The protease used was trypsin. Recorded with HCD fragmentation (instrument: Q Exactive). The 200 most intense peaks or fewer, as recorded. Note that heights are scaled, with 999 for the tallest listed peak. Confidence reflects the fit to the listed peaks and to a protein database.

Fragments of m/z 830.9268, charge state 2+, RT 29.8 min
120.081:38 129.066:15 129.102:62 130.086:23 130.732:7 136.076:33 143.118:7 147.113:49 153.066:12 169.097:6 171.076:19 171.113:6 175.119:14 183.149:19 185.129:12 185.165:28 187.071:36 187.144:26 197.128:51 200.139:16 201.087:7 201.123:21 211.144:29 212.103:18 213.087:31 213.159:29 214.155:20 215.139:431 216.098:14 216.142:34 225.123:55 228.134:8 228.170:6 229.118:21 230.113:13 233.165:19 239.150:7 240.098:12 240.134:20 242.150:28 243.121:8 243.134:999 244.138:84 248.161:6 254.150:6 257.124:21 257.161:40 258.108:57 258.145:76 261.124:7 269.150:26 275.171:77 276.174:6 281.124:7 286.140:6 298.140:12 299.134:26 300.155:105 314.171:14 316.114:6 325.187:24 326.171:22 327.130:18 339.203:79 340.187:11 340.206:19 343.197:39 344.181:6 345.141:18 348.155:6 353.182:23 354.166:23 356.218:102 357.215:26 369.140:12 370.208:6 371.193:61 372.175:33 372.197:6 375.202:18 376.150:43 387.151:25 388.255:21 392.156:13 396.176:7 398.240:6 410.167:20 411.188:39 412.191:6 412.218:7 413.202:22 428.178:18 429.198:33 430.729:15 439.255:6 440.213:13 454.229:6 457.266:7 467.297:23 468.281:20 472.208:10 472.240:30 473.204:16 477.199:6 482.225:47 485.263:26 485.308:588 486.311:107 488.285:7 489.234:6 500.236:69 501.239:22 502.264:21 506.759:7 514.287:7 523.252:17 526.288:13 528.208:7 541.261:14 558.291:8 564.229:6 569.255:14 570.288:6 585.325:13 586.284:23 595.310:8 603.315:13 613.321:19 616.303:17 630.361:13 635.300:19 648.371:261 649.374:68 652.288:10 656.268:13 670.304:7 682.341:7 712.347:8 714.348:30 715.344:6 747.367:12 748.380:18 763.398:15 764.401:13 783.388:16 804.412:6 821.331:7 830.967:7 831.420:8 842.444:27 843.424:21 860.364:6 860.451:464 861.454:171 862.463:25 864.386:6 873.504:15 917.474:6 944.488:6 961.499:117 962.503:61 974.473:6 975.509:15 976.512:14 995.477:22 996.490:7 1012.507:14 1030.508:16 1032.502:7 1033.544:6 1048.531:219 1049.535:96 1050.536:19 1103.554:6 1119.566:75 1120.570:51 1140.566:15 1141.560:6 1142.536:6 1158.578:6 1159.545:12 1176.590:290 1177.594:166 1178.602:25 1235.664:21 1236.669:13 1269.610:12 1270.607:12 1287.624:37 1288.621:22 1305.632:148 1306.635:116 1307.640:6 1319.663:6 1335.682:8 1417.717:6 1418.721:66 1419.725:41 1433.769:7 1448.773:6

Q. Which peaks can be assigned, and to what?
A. 129.066: int GA, 129.102: y1-H2O, 130.086: y1-NH3, 136.076: imm Y, 147.113: y1, 183.149: int PL-CO, 187.071: int EG, 211.144: int PL, 213.087: int PD, 214.155: int LQ-CO, 215.139: a2, 216.098: int GAS, 216.142: a2 iso1, 225.123: b2-H2O, 240.098: int EGA-H2O, 242.150: int LQ, 243.134: b2, 244.138: b2 iso1, 257.161: y2-H2O, 258.108: int EGA, 258.145: y2-NH3, 261.124: int YP, 275.171: y2, 276.174: y2 iso1, 286.140: int STP, 300.155: int IEG, 339.203: int PLQ, 340.206: int PLQ iso1, 345.141: int EGAS, 354.166: int EIE-H2O, 356.218: b3, 371.193: int IEGA, 372.175: int EIE, 372.197: int IEGA iso1, 376.150: int PDY, 388.255: y3, 429.198: int EIEG, 430.729: y7++, 457.266: a4, 467.297: y4-H2O, 468.281: y4-NH3, 473.204: int PDYP, 477.199: int TPDY, 485.263: b4, 485.308: y4, 486.311: y4 iso1, 489.234: int DYPL, 502.264: int YPLQ, 585.325: a6, 586.284: int PDYPL, 595.310: b6-H2O, 613.321: b6, 648.371: y5, 649.374: y5 iso1, 682.341: b7-H2O, 714.348: int PDYPLQ, 763.398: y6, 764.401: y6 iso1, 783.388: b8-H2O, 842.444: y7-H2O, 843.424: y7-NH3, 860.451: y7, 861.454: y7 iso1, 862.463: y7 iso2, 961.499: y8, 962.503: y8 iso1, 995.477: b10-H2O, 1048.531: y9, 1049.535: y9 iso1, 1050.536: y9 iso2, 1119.566: y10, 1120.570: y10 iso1, 1158.578: y11-H2O, 1176.590: y11, 1177.594: y11 iso1, 1178.602: y11 iso2, 1287.624: y12-H2O, 1288.621: y12-H2O iso1, 1305.632: y12, 1306.635: y12 iso1, 1307.640: y12 iso2, 1418.721: y13, 1419.725: y13 iso1

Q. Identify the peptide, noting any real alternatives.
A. IEIEGASTPDYPLQK
ID confidence: 0.99

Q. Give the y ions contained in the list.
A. y1, y2, y3, y4, y5, y6, y7, y8, y9, y10, y11, y12 and y13.

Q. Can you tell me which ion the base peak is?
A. The signal at m/z 243.134 corresponds to b2, namely the first 2 residues (IE), charge 1+.

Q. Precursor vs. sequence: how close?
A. The deviation from the calculated m/z of 830.9251 is +2.1 ppm.